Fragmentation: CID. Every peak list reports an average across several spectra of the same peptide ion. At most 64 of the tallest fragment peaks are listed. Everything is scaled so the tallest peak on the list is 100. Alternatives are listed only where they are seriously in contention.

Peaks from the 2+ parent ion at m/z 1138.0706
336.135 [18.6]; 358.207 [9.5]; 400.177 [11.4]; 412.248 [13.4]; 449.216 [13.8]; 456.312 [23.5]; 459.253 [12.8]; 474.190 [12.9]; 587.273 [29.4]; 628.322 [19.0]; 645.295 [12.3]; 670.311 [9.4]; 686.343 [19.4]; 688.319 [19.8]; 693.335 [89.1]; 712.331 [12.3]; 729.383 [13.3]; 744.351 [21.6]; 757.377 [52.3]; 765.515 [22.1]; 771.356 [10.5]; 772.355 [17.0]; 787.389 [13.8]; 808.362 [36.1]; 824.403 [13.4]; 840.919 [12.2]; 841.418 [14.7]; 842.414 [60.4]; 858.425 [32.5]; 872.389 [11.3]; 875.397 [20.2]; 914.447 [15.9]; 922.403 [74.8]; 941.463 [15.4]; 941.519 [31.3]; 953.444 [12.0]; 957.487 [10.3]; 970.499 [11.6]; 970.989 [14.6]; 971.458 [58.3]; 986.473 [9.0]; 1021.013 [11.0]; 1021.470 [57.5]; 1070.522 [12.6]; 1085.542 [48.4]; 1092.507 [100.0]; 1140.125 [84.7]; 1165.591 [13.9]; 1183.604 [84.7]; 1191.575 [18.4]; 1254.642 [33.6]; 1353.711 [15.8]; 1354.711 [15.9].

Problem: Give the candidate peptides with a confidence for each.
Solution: VALQSEDVELVAVNDPFITTD
Conf.: 0.99

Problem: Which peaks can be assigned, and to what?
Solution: 336.14 is y3, 449.22 is y4, 693.34 is y6, 808.36 is y7, 922.40 is y8, 1021.47 is y9, 1092.51 is y10, 1191.58 is y11, 412.25 is b4, 628.32 is b6, 842.41 is b8, 971.46 is b9, 1183.60 is b11, 1254.64 is b12, 1353.71 is b13, 824.40 is b8-18, 953.44 is b9-18, 1165.59 is b11-18, 358.21 is int. PFI, 400.18 is int. AVND, 459.25 is int. PFIT, 474.19 is int. NDPF, 1354.71 is b13 M+1

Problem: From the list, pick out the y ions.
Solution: y3, y4, y6, y7, y8, y9, y10 and y11.

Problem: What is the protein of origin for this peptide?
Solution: Glyceraldehyde-3-phosphate dehydrogenase 1, cytosolic (GAPC1, P08735), residues 21 to 41; number of other genes with the same peptide: 1.